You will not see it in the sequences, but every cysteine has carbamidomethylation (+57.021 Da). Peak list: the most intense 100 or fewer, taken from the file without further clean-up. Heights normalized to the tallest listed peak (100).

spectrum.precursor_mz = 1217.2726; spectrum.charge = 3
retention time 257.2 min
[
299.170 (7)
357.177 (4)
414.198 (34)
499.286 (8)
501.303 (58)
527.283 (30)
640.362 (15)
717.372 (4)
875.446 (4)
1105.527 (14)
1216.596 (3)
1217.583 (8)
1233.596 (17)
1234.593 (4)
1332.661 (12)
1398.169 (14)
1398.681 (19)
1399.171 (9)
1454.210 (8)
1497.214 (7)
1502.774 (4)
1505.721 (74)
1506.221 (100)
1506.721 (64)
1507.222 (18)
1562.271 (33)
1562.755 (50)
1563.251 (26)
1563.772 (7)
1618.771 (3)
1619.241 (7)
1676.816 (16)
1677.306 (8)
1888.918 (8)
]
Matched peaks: y5 501.303 | y7 +SE 717.372 | y9 +SA 875.446 | y11 +TE 1105.527 | y12 +Q 1233.596 | y13 +V 1332.661 | y15 +GL 1502.774 | y19 1888.918 | y27(2+) 1398.169 | y29(2+) +SQ 1505.721 | y30(2+) +L 1562.271 | b3 +AVQ 299.170 | b4 +D 414.198 | b5 +L 527.283 | b6 +L 640.362 | y29-17(2+) 1497.214 | a5 499.286 | internal QDL 357.177 | y12 isotope 1234.593 | y27(2+) isotope 1398.681 | y27(2+) 2nd isotope 1399.171 | y29(2+) isotope 1506.221 | y29(2+) 2nd isotope 1506.721 | y29(2+) 3rd isotope 1507.222
Rank 1: AVQDLLSQDEIDALLHGVDDGLVQTESASEPGSIK
Estimated confidence: very likely, 90%
Mods: none; Intensity explained: 80%; Bonds covered: 13 of 34; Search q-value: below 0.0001; Protein's organism: Pseudomonas putida; Observed mass: 3648.796 Da

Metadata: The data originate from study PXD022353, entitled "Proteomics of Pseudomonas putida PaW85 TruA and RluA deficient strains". In terms of species, the sample is from Pseudomonas putida KT2440. Sample details: strain: PaW85 (KT2440 isogenic); material: whole cells; genotype: truA deletion; medium: M9 glucose + casamino acids; time: mid-log phase. The digestion used trypsin. Spectrometer: LTQ Orbitrap XL.